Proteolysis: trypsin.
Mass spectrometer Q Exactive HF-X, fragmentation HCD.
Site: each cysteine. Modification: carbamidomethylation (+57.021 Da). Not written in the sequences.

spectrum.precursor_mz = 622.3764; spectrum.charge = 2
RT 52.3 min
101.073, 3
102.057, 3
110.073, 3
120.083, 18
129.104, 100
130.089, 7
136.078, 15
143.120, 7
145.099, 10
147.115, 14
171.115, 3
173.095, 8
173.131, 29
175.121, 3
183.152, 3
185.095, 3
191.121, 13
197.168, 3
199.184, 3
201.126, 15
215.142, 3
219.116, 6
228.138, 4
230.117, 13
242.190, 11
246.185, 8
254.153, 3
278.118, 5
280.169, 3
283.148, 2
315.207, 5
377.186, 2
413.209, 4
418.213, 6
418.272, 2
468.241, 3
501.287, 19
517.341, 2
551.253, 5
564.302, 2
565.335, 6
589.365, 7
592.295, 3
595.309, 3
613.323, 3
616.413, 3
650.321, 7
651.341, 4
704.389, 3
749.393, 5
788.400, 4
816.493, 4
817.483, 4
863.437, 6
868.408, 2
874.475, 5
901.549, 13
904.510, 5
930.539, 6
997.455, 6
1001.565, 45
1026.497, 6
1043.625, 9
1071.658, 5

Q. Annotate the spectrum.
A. {"147.115": "y1", "246.185": "y2", "418.272": "y4", "517.341": "y5", "616.413": "y6", "901.549": "y9", "1071.658": "y11", "173.095": "b2", "230.117": "b3", "129.104": "y1-H2O", "130.089": "y1-NH3", "145.099": "a2"}

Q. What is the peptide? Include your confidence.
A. {"TAGIGDIVVATVK": "99%"}

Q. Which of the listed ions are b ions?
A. b2 and b3.

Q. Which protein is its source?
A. Large ribosomal subunit protein uL14 (rplNA, A0A1D2JVB3, Brochothrix thermosphacta), residues 32 to 44.

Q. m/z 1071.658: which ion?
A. The peak at m/z 1071.658 is y11: the last 11 residues (GIGDIVVATVK), charge 1+.